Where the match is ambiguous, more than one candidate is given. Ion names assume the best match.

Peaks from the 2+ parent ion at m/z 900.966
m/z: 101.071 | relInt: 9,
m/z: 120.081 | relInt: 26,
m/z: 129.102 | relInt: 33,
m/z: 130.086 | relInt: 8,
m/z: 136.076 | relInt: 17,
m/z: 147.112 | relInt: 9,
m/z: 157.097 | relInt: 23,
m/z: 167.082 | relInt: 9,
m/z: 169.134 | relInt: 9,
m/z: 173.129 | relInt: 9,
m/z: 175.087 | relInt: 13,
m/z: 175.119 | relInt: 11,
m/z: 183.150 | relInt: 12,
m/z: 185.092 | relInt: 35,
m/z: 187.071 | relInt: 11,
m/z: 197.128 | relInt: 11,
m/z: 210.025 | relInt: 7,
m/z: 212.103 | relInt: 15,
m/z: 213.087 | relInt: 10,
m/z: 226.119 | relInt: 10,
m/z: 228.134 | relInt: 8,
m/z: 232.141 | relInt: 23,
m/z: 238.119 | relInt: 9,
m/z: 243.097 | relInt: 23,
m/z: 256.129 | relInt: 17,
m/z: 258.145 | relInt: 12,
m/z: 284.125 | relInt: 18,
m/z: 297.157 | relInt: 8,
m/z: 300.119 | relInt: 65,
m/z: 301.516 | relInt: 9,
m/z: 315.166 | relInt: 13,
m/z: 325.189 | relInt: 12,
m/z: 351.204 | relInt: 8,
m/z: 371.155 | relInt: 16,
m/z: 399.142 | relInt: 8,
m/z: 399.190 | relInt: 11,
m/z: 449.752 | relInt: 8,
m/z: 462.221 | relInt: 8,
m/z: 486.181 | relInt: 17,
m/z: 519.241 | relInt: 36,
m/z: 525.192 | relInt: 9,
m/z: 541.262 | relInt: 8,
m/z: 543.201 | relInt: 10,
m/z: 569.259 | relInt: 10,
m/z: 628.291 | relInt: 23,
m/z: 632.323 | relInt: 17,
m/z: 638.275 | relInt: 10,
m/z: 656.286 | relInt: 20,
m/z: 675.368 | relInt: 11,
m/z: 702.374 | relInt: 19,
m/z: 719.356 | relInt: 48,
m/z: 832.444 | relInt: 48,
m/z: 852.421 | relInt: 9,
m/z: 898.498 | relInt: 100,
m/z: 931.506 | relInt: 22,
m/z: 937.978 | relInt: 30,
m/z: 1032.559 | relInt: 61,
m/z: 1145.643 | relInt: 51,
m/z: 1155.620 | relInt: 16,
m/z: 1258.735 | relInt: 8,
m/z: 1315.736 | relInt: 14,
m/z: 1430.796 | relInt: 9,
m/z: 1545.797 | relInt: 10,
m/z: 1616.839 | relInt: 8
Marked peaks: {"y1": 147.112, "y4": 462.221, "y5": 519.241, "y6": 632.323, "y7": 719.356, "y8": 832.444, "y9": 931.506, "y10": 1032.559, "y11": 1145.643, "y12": 1258.735, "y13": 1315.736, "y15": 1545.797, "y16": 1616.839, "b2": 185.092, "b3": 256.129, "b4": 371.155, "b5": 486.181, "b6": 543.201, "b7": 656.286, "y1-H2O": 129.102, "y1-NH3": 130.086, "y2-H2O": 258.145, "b2-H2O": 167.082, "b3-H2O": 238.119, "b6-H2O": 525.192, "b7-H2O": 638.275, "b9-H2O": 852.421, "a2": 157.097, "a3": 228.134, "a7": 628.291, "int AD": 187.071, "int PAD": 284.125, "int SLGG": 315.166, "int PADDGL": 569.259}
Candidate: SPADDGLLTVLSLGGEEK, probability 0.99
Elemental formula: C77H129N19O30
Theoretical neutral mass: 1799.9153 Da
Share of listed intensity explained: 56%
Backbone bonds with an ion: 14 of 17
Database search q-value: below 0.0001
Neutral mass: 1799.917 Da

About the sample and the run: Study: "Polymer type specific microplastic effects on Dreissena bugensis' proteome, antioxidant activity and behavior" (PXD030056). Sample source (organism): Dreissena rostriformis bugensis. Sample conditions: material: digestive gland. The digest was prepared with trypsin. What were the spectra measured on? Q Exactive HF-X.